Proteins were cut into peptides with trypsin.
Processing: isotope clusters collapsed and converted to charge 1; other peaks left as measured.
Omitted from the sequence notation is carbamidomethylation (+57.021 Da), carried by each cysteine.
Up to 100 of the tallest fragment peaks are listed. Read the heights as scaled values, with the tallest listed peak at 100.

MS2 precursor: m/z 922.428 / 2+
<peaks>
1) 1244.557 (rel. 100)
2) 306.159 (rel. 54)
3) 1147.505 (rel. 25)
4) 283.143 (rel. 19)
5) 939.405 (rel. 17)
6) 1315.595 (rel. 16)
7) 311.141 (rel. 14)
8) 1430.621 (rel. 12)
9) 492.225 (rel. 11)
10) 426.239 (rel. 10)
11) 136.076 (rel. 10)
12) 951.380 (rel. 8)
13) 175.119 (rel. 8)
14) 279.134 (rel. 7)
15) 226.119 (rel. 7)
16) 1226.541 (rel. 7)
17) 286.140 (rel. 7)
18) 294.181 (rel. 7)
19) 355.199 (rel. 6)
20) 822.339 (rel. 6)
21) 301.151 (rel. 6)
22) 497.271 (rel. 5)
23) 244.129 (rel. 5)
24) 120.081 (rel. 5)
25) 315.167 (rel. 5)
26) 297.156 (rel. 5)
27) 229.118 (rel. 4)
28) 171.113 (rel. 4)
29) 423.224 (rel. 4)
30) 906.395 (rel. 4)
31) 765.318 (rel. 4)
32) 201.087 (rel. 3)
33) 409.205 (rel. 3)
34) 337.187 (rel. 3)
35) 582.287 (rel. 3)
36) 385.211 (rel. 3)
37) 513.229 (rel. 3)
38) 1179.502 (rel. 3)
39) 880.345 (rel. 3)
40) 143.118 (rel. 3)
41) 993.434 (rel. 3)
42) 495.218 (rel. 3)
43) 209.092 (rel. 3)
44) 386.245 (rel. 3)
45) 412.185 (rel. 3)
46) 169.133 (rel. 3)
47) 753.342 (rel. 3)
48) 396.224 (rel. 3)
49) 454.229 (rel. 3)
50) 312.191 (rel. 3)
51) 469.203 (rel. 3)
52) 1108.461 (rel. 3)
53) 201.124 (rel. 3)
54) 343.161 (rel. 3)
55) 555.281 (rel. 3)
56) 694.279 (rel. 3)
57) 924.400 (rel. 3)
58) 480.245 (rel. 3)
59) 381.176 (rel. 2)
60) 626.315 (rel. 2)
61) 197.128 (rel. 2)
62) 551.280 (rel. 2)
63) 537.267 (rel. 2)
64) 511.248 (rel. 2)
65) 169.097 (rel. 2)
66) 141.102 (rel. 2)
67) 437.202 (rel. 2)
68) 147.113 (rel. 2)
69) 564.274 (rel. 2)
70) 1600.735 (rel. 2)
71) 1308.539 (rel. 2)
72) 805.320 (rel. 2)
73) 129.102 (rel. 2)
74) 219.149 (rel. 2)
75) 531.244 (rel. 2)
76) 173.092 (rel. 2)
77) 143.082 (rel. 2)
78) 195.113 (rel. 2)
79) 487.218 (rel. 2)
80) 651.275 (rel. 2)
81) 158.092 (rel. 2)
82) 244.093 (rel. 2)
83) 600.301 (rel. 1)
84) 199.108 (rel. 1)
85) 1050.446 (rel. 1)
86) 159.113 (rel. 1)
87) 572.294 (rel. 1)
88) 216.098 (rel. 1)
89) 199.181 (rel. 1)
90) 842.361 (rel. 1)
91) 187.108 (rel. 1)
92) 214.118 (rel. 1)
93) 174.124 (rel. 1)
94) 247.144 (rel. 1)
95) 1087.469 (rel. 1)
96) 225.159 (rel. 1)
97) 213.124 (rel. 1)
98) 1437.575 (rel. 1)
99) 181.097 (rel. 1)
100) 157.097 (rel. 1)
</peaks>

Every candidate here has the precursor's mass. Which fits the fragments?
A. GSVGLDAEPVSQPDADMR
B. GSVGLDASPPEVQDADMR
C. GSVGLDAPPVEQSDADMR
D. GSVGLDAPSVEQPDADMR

Answer: C, GSVGLDAPPVEQSDADMR. Looking at matched b and y ions, we get 10 for A, 10 for B, 15 for C and 11 for D.

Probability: 0.99
Identified fragments: 129.102 (int VG-CO), 141.102 (int AP-CO), 143.118 (int GL-CO), 157.097 (int VG), 158.092 (y1-NH3), 159.113 (int SV-CO), 169.097 (int AP), 169.133 (int PV-CO), 171.113 (int GL), 175.119 (y1), 187.108 (int SV), 195.113 (int PP), 197.128 (int PV), 201.124 (int LD-CO), 216.098 (int QS), 226.119 (b3-H2O), 229.118 (int LD), 244.129 (b3), 283.143 (b4-H2O), 286.140 (int GLD), 294.181 (int PPV), 301.151 (b4), 306.159 (y2), 381.176 (int DAPP), 385.211 (int VGLD), 396.224 (b5-H2O), 423.224 (int PPVE), 454.229 (int PVEQ), 492.225 (y4), 511.248 (b6-H2O), 551.280 (int PPVEQ), 582.287 (b7-H2O), 600.301 (b7), 694.279 (y6), 805.320 (y7-NH3), 822.339 (y7), 951.380 (y8), 1050.446 (y9), 1147.505 (y10), 1226.541 (y11-H2O), 1244.557 (y11), 1315.595 (y12), 1430.621 (y13), 1600.735 (y15)